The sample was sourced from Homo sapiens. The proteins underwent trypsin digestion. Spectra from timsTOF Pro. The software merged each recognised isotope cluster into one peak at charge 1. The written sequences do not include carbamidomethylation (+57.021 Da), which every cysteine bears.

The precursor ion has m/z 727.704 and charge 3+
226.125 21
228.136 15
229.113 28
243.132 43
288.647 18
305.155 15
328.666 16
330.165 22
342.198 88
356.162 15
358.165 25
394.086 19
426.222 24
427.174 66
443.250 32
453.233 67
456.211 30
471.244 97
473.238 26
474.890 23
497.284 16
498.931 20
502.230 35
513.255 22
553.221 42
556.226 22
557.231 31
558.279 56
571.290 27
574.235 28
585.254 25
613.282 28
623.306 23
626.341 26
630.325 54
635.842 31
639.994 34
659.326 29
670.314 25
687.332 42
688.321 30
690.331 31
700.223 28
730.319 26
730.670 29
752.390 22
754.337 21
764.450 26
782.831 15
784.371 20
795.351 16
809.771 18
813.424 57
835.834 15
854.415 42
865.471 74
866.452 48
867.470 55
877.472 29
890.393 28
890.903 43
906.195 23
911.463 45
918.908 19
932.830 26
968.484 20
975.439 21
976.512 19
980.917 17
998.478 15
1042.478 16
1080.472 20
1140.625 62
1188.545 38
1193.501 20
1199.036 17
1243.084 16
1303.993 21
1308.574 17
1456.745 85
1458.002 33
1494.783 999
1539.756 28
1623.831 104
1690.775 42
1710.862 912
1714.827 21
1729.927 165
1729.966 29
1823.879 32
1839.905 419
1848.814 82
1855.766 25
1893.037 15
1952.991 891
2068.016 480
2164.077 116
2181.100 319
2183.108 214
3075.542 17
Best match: IN(deam)LESEPQEFKPIGTAHNR, 80%
Measured neutral mass: 2180.090 Da
Interpreted peaks:
* 330.165 = internal LES
* 358.165 = internal N(deam)LE
* 426.222 = y3
* 443.250 = a4
* 453.233 = b4-H2O
* 471.244 = b4
* 497.284 = y9++
* 502.230 = internal PQEF
* 558.279 = b5
* 626.341 = y11-H2O++
* 630.325 = internal PQEFK
* 784.371 = b7
* 865.471 = y8
* 968.484 = y17-NH3++
* 1140.625 = y10
* 1188.545 = b10
* 1494.783 = y13
* 1623.831 = y14
* 1710.862 = y15
* 1839.905 = y16
* 1952.991 = y17
* 2068.016 = y18
* 2181.100 = precursor